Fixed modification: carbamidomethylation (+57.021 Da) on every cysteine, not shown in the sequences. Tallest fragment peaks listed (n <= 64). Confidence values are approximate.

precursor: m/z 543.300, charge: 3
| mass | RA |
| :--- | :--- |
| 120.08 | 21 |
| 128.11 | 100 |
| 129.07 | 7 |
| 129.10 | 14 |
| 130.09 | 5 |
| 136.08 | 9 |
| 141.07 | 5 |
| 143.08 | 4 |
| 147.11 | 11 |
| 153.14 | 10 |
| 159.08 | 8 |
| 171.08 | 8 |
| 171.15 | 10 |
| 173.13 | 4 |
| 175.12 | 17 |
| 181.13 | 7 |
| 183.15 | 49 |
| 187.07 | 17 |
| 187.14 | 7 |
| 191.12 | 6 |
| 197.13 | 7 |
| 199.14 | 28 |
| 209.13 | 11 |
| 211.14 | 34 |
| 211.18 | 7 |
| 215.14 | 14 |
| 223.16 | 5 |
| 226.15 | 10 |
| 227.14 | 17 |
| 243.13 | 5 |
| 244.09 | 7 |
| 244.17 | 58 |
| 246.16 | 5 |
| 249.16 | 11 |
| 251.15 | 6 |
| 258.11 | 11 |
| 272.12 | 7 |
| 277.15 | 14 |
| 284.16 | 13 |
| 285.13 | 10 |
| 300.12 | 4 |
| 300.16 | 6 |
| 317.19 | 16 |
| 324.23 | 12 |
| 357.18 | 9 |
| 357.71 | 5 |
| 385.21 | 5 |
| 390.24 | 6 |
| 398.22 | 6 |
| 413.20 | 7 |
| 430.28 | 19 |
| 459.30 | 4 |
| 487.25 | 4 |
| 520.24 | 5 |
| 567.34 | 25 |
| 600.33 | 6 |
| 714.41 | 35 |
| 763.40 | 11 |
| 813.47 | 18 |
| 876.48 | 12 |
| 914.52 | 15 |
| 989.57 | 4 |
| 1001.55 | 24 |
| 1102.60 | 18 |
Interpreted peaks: {"Imm-F": 120.08, "a1+": 128.11, "AG internal": 129.07, "AA internal": 143.08, "GE-CO internal": 159.08, "y1+": 175.12, "GE internal": 187.07, "LT-CO internal": 187.14, "LT-H2O internal": 197.13, "a2+": 199.14, "b2-H2O+": 209.13, "LT internal": 215.14, "HI-CO internal": 223.16, "b2+": 227.14, "EL internal": 243.13, "y2+": 246.16, "HI internal": 251.15, "AGE internal": 258.11, "b3+": 284.16, "FH internal": 285.13, "GEL internal": 300.16, "y3+": 317.19, "y6++": 357.71, "a4+": 385.21, "FHI internal": 398.22, "b4+": 413.20, "y4+": 430.28, "y5+": 567.34, "y6+": 714.41, "y7+": 813.47, "y8+": 914.52, "y9+": 1001.55, "y10+": 1102.60}
Candidates, best first:
- (+42.01)-IAGELTSTVFHIAAR | 0.85
- other | 0.15
Molecular formula: C73H118N20O22
Cleavages seen: 13 of 14
Source protein: Pyruvate ferredoxin/flavodoxin oxidoreductase family protein (TDE_0665, Q73PY0)
Position in protein: 102-116
Protein's organism: Treponema denticola

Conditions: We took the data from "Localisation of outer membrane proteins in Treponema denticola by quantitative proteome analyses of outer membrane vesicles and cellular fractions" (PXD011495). The sample was obtained from Treponema denticola ATCC 35405. Recorded for this sample: strain: ATCC 35405. Digestion protease: trypsin. Mass spectrometer Q Exactive, fragmentation HCD.